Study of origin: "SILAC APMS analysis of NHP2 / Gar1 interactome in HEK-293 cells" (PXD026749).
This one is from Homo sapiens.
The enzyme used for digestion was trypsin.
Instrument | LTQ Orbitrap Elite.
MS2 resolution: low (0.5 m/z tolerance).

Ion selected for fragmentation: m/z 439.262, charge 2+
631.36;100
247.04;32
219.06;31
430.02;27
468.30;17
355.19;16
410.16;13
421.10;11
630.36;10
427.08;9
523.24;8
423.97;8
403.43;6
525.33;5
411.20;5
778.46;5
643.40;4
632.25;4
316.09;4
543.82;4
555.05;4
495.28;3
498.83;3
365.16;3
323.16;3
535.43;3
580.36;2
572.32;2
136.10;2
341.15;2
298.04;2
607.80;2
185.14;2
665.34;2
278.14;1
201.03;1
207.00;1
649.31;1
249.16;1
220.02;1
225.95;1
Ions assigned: y3 +GLR(+10.01) (355.19), y4 +I (468.30), y5 +Y (631.36), y5^2+ (316.09), y6 +F (778.46), b2 +VF (247.04), b3 +Y (410.16), b4 +I (523.24), b5 +G (580.36), a2 (219.06), a4 (495.28), precursor-H2O^2+ (430.02), b3 13C (411.20), y5 13C (632.25)
Sequence: VFYIGLR(+10.01) (0.99)
Modifications: a heavy SILAC label on R7
Monoisotopic mass: 876.5097 Da
Bond coverage: 5 of 6
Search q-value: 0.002
Protein match: PITH domain-containing protein 1 (PITHD1, Q9GZP4)
Observed mass: 876.509 Da